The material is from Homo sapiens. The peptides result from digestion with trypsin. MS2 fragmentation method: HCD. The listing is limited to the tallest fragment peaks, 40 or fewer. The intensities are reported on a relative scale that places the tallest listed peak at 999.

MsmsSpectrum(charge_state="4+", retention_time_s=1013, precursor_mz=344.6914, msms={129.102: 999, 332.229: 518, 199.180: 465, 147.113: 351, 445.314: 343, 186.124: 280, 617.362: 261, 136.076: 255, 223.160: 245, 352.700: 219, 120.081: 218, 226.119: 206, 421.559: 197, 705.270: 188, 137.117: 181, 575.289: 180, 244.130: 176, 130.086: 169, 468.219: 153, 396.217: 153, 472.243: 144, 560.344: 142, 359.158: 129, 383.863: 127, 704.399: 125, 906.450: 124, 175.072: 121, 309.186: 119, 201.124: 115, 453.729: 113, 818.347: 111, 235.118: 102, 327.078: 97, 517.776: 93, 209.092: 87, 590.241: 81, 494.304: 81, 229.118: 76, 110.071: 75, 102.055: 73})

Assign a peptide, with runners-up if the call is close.
LLDKN(deam)SSGDIGKK
Chance of being right: 99%

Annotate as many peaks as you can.
y(1)-H2O: 129.102
y(1)-NH3: 130.086
y(1): 147.113
int(SS): 175.072
int(GK): 186.124
a(2): 199.180
int(LD-CO): 201.124
y(4)++: 223.160
int(LD): 229.118
int(DK): 244.130
y(6)++: 309.186
y(3): 332.229
y(7)++: 352.700
int(DKN(deam)): 359.158
y(11)+++: 383.863
y(8)++: 396.217
y(12)+++: 421.559
y(4): 445.314
y(9)++: 453.729
int(LDKN(deam)): 472.243
y(10)++: 517.776
y(5): 560.344
y(11)++: 575.289
y(6): 617.362
y(7): 704.399
y(9): 906.450